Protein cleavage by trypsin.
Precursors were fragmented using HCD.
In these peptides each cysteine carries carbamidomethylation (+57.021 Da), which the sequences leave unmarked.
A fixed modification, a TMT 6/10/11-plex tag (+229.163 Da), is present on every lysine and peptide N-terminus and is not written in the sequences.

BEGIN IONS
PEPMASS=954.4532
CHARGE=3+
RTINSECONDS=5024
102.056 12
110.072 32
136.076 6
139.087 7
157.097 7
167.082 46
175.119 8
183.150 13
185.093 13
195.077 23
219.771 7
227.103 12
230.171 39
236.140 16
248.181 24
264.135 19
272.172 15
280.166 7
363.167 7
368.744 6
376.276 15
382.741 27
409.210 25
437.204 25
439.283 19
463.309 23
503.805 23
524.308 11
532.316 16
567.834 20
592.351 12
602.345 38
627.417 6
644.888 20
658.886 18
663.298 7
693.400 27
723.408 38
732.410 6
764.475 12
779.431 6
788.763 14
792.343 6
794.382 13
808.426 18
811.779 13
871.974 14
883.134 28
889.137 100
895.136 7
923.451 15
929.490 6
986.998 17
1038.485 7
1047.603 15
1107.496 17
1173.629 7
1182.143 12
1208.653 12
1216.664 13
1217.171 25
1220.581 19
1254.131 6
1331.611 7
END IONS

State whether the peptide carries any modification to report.
Yes, the peptide has phosphorylation on S9 and phosphorylation on S13.

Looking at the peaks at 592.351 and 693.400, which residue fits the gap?
The spacing comes out at 101.049. That corresponds to threonine (T), residue mass 101.048.

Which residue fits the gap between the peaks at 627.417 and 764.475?
The residue matching the gap of 137.058 is histidine (H), residue mass 137.059.

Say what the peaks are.
immonium E at 102.056 | immonium H at 110.072 | cleaved tag at 230.171 | y1 at 376.276 | b4 2+ at 382.741 | b5 2+ at 439.283 | y2 at 463.309 | b6 2+ at 503.805 | b7 2+ at 532.316 | b8 2+ at 567.834 | y3 at 592.351 | b9-H3PO4 2+ at 602.345 | b3 at 627.417 | b10-H3PO4 2+ at 658.886 | y4 at 693.400 | b11-H3PO4 2+ at 723.408 | b4 at 764.475 | y5 at 808.426 | y6 at 923.451 | y7 at 1038.485 | y8-H3PO4 at 1107.496 | y9-H3PO4 at 1220.581

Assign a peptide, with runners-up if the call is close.
RQLHIEGAS(+79.97)LELS(+79.97)DDDTESK
Conf.: 0.99

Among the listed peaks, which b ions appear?
b3, b4, b5, b6, b7 and b8.

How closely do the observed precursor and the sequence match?
m/z (calc) = 954.4506; error = +2.8 ppm.

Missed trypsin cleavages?
Cleavage was missed after R1, for a total of 1.

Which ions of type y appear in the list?
y1, y2, y3, y4, y5, y6 and y7.